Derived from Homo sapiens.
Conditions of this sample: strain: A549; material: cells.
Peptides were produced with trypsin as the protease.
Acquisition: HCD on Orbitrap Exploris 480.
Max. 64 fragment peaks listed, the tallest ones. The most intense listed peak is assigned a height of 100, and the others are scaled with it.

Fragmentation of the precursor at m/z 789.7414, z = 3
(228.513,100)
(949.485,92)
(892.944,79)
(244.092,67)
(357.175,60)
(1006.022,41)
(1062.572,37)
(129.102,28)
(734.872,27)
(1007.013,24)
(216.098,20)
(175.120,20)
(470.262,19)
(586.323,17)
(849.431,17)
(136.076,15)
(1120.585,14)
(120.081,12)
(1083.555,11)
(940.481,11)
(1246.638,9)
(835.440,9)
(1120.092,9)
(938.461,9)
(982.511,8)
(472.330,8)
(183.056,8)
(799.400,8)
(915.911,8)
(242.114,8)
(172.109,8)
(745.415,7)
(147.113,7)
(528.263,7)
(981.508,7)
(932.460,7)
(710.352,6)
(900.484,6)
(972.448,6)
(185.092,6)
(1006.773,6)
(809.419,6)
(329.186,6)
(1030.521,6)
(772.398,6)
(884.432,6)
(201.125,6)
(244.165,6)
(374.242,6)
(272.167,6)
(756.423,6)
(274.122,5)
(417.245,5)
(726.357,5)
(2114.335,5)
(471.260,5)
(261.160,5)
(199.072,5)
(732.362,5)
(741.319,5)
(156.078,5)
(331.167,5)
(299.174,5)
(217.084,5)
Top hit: AD(cam)LLLSTQPGREEGSPLELER 0.50; alternatively (cam)-ADLLLSTQPGREEGSPLELER 0.30
Positional isomers that this scan does not fully resolve.
Taxon: Homo sapiens
Observed mass: 2366.202 Da
Annotation for the first candidate: 949.485 y17++, 892.944 y16++, 244.092 b2+, 357.175 b3+, 1006.022 y18++, 1062.572 y19++, 734.872 y13++, 216.098 a2+, 175.120 y1+, 470.262 b4+, 849.431 y15++, 940.481 y17-H2O++, 242.114 internal GSP, 900.484 y8+, 185.092 internal SP, 329.186 a3+, 884.432 y16-NH3++, 201.125 internal LS, 756.423 y6+, 417.245 y3+, 726.357 y13-NH3++